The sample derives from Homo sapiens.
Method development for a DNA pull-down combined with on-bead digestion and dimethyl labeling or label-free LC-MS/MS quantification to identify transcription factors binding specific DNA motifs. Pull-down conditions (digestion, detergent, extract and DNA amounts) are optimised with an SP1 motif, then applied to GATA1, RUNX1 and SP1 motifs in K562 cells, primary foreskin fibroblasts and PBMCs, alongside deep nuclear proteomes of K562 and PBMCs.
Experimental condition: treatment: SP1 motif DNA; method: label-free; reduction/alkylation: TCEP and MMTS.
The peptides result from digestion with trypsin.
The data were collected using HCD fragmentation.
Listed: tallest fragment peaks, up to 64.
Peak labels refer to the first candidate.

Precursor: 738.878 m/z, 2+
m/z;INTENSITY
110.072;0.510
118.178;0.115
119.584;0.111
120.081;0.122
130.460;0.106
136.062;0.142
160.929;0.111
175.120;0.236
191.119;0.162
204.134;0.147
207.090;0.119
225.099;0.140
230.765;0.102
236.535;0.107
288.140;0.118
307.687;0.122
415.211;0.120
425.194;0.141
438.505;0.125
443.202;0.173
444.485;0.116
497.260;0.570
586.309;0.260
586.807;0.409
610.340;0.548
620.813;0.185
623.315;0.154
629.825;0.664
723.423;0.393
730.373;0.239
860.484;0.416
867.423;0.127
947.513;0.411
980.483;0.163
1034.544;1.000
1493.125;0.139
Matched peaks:
y1: 175.120
y4: 497.260
y5: 610.340
y6: 723.423
y7: 860.484
y8: 947.513
y9: 1034.544
y10(2+): 586.309
y11(2+): 629.825
b4: 443.202
b8: 867.423
b9: 980.483
y11-H2O(2+): 620.813
b3-H2O: 288.140
b4-H2O: 425.194
a2: 191.119
a4: 415.211
p-NH3(2+): 730.373
internal SH: 225.099
H immonium: 110.072
F immonium: 120.081
Possible identities: {"AFSHSSHLIGHQR": "high"}
Modifications: none
Calculated mass: 1475.7382 Da
Explained intensity: 76%
Source protein: Zinc finger protein with KRAB and SCAN domains 8 (ZKSCAN8, Q15776)
Neutral mass: 1475.741 Da